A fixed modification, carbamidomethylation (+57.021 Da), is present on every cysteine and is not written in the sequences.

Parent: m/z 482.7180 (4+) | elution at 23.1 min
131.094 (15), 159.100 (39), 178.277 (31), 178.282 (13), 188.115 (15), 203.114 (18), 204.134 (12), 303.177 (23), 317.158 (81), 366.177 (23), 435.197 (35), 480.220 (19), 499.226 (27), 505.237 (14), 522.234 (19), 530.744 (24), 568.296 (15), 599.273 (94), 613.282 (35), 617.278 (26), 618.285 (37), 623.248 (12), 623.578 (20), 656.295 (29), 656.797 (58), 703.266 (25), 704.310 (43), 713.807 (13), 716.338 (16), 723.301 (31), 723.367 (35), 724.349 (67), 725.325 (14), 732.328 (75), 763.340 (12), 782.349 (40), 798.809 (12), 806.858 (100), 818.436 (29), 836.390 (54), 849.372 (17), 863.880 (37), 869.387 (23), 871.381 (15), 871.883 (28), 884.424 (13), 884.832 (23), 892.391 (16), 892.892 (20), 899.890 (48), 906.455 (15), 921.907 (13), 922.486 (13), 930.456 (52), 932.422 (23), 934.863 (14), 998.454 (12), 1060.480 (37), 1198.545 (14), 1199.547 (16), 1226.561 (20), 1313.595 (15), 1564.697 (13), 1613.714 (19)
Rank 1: AGGYGGHSEVQHNDVSEGK
Confidence: 99%
Elemental formula: C79H118N26O31
Intensity explained: 64%
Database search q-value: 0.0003
Protein match: Calmodulin-binding transcription activator 1 (Camta1, A2A891)
Organism: Mus musculus
Measured neutral mass: 1926.843 Da
Residues whose order the peaks leave open: A1-G2, E9-V10
Peak labels: {"806.858": "c16(2+)", "599.273": "c12(2+)", "317.158": "z3", "732.328": "z7", "656.797": "z12(2+)", "899.890": "c18(2+)", "704.310": "c8", "782.349": "z15(2+)", "618.285": "z6", "863.880": "z16(2+)", "1060.480": "c11", "613.282": "z11(2+)", "435.197": "z8(2+)", "656.295": "c13(2+)", "871.883": "c17(2+) iso1", "499.226": "z9(2+)", "617.278": "c7", "530.744": "c11(2+)", "869.387": "z8", "932.422": "c10", "366.177": "c4", "1226.561": "z11+H", "892.892": "z17(2+) iso1", "480.220": "c6", "203.114": "c3", "892.391": "z17(2+)", "871.381": "c17(2+)", "1313.595": "z12+H", "131.094": "z1", "188.115": "z2", "725.325": "z13(2+)", "1564.697": "z15+H", "713.807": "c14(2+)", "763.340": "c15(2+)", "204.134": "y2", "998.454": "z9+H"}

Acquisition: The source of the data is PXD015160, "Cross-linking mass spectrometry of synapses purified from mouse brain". Source species: Mus musculus. Synaptosomes cross-linked with 1 mM DSSO, urea denaturation, DTT/iodoacetamide, Lys-C and trypsin digestion, C18 desalting, SCX fractionation; C18 reversed-phase LC, Orbitrap Fusion CID-MS2-MS3-ETD-MS2. Recorded for this sample: material: hippocampal synaptosomes; treatment: DSSO cross-linking. Peptides were produced with trypsin as the protease. How were the spectra acquired? On LTQ Orbitrap, using ETD.